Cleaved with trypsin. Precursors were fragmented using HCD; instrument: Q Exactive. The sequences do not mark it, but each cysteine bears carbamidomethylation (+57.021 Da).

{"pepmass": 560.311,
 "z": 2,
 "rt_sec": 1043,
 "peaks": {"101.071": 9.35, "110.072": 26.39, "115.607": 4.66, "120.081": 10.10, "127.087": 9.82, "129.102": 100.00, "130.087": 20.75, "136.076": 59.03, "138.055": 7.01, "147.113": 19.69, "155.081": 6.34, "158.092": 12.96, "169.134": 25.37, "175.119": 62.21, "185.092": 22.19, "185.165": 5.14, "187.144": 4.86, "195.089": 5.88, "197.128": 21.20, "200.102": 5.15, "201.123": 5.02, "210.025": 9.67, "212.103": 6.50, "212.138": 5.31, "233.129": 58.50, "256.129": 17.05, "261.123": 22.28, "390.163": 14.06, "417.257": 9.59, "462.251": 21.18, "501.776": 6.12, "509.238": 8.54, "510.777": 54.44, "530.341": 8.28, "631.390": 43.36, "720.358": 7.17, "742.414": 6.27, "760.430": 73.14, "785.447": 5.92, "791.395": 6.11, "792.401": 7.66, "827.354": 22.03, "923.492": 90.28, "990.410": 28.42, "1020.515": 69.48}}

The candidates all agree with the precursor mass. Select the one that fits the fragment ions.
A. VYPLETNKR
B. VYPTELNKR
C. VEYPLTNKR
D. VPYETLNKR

VPYETLNKR, option D.

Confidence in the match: confident
Matched peaks: 136.076 (immonium Y); 158.092 (y1-NH3); 169.134 (a2); 175.119 (y1); 197.128 (b2); 233.129 (internal PY-CO); 261.123 (internal PY); 390.163 (internal PYE); 417.257 (y3); 462.251 (y7^2); 501.776 (y8-H2O^2); 510.777 (y8^2); 530.341 (y4); 631.390 (y5); 742.414 (y6-H2O); 760.430 (y6); 923.492 (y7)